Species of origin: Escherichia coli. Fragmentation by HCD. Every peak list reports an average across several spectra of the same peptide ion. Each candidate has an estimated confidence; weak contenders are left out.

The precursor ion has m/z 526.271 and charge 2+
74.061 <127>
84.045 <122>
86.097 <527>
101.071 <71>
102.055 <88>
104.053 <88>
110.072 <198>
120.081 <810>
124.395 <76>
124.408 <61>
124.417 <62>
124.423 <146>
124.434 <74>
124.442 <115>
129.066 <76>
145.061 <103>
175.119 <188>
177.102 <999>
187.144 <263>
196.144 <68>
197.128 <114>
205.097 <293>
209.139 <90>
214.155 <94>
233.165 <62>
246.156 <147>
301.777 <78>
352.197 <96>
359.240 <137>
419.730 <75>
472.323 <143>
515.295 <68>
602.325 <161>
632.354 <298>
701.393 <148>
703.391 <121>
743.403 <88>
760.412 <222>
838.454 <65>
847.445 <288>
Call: GFSGAC(cam)LLAR (99%)
Calculated monoisotopic mass: 1050.5280 Da
Matched intensity: 64%
Bonds covered: 8 of 9
Residues whose order the peaks leave open: G1-F2
Peak assignments:
86.097 imm L/I
101.071 int. GA-CO
120.081 imm F
129.066 int. GA
145.061 int. SG
175.119 y1
177.102 a2
205.097 b2
246.156 y2
352.197 y6²⁺
359.240 y3
472.323 y4
632.354 y5
703.391 y6
760.412 y7
847.445 y8